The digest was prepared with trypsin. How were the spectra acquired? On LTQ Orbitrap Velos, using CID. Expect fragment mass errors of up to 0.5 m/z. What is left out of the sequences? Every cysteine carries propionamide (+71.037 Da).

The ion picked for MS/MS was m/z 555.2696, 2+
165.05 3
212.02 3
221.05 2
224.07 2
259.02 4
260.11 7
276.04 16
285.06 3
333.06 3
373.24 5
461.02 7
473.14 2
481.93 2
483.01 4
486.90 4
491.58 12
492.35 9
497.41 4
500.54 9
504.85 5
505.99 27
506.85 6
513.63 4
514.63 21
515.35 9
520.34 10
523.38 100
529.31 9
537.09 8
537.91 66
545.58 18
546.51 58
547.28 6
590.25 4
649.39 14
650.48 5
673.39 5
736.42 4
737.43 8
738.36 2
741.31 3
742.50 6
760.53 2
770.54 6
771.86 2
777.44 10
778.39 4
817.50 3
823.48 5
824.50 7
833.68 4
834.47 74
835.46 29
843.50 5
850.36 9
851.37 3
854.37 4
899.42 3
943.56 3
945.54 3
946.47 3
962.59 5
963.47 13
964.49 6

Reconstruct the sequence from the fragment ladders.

The 2+ precursor at m/z 555.2696 corresponds to a neutral mass of 1108.525 Da.

From a start of water plus a proton (19.018), the y ions read from the C-terminal end:
y? 373.24: +354.22 = unidentified residues
y? 520.34: +147.10 = possibly F, or M(+15.99)
y? 649.39: +129.05 = E
y? 777.44: +128.05 = K/Q
y? 834.47: +57.03 = G
y? 962.59: +128.12 = K/Q
Remainder from the last y ion to MH+: 146.94 = possibly F, or M(+15.99)

b series, read from the N-terminus, starting from a proton (1.007):
b2 276.04: +275.03 = a mass that would fit C(+71.04) + T, or F + K/Q, or K/Q + M(+15.99)
b3 333.06: +57.02 = G
b5 590.25: +257.19 = a mass that would fit A + W, or E + K/Q, or R + T
b6 737.43: +147.18 = possibly F, or M(+15.99)
b7 850.36: +112.93 = L/I
b8 963.47: +113.11 = L/I
MH+ - H2O - last b ion: 128.05 = K/Q

Reading, N- to C-terminus: <gap 146.94>(K/Q)G(K/Q)E<gap 147.18>LL(K/Q) (unresolved stretches are given as masses). Each L may be isoleucine.

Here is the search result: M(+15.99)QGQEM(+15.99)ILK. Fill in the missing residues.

- M(+15.99): calculated 147.035, observed 146.94
- M(+15.99): calculated 147.035, observed 147.18
The peptide's calculated mass is 1108.526 Da.

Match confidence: confident
Ions assigned: 834.47 y7, 546.51 precursor-H2O++, 835.46 y7 M+1, 276.04 b2, 649.39 y5, 963.47 b8, 777.44 y6, 520.34 y4, 850.36 b7, 737.43 b6, 964.49 b8 M+1, 650.48 y5 M+1, 962.59 y8, 373.24 y3, 778.39 y6 M+1, 590.25 b5, 259.02 b2-NH3, 851.37 b7 M+1, 817.50 y7-NH3, 333.06 b3, 738.36 b6 M+1